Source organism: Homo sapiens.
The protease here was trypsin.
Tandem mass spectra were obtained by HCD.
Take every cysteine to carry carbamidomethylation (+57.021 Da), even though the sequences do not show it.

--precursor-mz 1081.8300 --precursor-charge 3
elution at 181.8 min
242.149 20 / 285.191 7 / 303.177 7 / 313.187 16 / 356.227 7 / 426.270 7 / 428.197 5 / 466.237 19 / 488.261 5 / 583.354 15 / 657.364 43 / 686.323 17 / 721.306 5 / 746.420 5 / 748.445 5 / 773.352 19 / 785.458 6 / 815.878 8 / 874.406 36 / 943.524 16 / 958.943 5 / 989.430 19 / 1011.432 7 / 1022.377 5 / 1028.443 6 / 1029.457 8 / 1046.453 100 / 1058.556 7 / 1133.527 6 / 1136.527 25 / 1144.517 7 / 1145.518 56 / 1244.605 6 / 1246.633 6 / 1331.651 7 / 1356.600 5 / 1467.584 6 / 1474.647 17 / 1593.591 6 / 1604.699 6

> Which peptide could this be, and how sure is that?
[+43.0058]-AIKQVYEEEYGSSLEDDVVGDTSGYYQR (0.99)

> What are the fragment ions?
y9 (1046.45), y10 (1145.52), y7 (874.41), y3 (466.24), y6 (773.35), y8 (989.43), y5 (686.32), y13 (1474.65), b5 (583.35), y2 (303.18), b3 (356.23), y11 (1244.61), b9 (1133.53), y9-H2O (1028.44), b6 (746.42)

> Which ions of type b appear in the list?
b3, b5, b6 and b9.

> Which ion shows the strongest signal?
For m/z 1046.453, the assignment is y9: the last 9 residues (GDTSGYYQR), charge 1+.

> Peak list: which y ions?
y2, y3, y5, y6, y7, y8, y9, y10, y11 and y13.

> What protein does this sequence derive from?
Annexin A5 (ANXA5, P08758), residues 124 to 151.